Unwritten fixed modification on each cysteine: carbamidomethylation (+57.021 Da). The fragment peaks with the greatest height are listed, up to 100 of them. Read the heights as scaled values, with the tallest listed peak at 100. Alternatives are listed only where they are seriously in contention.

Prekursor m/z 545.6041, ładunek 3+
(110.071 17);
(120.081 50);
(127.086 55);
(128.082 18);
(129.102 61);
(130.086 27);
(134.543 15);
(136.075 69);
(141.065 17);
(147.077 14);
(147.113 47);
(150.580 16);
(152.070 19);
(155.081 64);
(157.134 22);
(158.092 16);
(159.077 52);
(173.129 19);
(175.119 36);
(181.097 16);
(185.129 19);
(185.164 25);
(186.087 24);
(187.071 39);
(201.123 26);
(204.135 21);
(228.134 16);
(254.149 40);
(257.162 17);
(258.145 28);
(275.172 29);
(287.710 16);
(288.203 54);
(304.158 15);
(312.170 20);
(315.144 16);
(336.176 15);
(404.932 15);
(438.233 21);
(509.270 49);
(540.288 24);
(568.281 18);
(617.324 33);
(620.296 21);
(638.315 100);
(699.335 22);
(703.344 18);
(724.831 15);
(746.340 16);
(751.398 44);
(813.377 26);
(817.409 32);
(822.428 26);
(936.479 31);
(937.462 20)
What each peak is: 147.113 y1 +K, 275.172 y2 +Q, 438.233 y3 +Y, 509.270 y4 +A, 638.315 y5 +E, 751.398 y6 +L, 822.428 y7 +A, 936.479 y8 +N, 155.081 b2 +GP, 254.149 b3 +V, 568.281 b6 +AGW, 699.335 b7 +M, 813.377 b8 +N, 129.102 y1-H2O, 130.086 y1-NH3, 257.162 y2-H2O, 258.145 y2-NH3, 620.296 y5-H2O, 127.086 a2, 540.288 a6, 157.134 int. AL-CO, 158.092 int. NA-CO, 185.129 int. AL, 186.087 int. NA, 228.134 int. VAG, 315.144 int. AGW, 136.075 imm. Y
Top candidate: GPVAGWMNALEAYQK
Certainty: secure, 99%
PTMs: none | Precursor error: -1.1 ppm | Bonds covered: 11 of 14 | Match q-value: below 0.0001 | Taxon: Mus musculus | Precursor neutral mass: 1633.790 Da | Order taken from the database: G1-P2, A4-W6

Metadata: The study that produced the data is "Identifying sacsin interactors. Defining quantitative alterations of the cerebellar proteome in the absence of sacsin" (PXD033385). The study covers Homo sapiens and Mus musculus. Recorded for this sample: strain: C57BL/6; material: cerebellum; genotype: wild type; extract: whole tissue lysate (8 M urea); method: Orbitrap Exploris 480. The peptides result from digestion with trypsin. Fragment ions were generated by HCD.